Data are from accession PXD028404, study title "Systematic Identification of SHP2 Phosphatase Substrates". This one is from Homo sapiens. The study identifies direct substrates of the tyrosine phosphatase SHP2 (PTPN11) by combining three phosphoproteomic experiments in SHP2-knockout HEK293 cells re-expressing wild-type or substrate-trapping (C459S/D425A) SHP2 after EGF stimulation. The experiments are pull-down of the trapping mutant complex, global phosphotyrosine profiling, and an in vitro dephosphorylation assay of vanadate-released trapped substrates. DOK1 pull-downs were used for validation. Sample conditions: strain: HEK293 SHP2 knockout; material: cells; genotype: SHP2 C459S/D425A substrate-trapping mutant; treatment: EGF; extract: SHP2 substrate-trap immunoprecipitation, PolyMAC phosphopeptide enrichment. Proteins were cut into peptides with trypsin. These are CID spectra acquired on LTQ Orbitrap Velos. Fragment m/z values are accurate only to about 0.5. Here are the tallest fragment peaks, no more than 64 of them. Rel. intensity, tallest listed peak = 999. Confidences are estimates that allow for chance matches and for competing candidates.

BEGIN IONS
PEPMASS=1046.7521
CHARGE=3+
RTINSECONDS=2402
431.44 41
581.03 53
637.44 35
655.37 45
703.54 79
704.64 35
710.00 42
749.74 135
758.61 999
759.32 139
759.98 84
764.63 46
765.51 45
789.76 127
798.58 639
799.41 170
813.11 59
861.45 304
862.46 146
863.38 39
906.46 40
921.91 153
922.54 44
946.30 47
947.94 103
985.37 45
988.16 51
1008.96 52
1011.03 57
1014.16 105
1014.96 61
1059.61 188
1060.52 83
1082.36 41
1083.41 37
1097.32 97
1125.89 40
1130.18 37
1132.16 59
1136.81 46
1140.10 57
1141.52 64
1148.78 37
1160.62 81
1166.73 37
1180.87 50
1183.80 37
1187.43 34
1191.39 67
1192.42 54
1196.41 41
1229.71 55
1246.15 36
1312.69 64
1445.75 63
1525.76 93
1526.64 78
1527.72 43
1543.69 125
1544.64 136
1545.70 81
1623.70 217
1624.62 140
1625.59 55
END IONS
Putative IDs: {"Y[+79.9663]SLADQTSGDQSPLPPC[+58.0055]T[+79.9663]PTPPC[+58.0055]AEMR": "very low, 35%", "YSLADQTSGDQS[+79.9663]PLPPC[+58.0055]T[+79.9663]PTPPC[+58.0055]AEMR": "very low, 20%", "YS[+79.9663]LADQTSGDQSPLPPC[+58.0055]T[+79.9663]PTPPC[+58.0055]AEMR": "very low, 15%", "other": "very low, 30%"}
Neutral mass: 3137.234 Da
Labelled peaks under the best match: y7 = 861.45 | y7++ = 431.44 | y9 = 1059.61 | y13++ = 798.58 | y17++ = 1011.03 | y19++ = 1097.32 | y21++ = 1191.39 | y23++ = 1312.69 | b6 = 758.61 | b8 = 946.30 | b14 = 1543.69 | b9-H2O = 985.37 | b14-H2O = 1525.76 | b15-NH3 = 1623.70 | y13-H3PO4++ or y12++ = 749.74 | y13-H2O++ or y13-NH3++ = 789.76 | prec-H3PO4+++ = 1014.16 | y7 13C = 862.46 | y9 13C = 1060.52 | b14-H2O 13C = 1526.64 | b14 13C = 1544.64 | b15-NH3 13C = 1624.62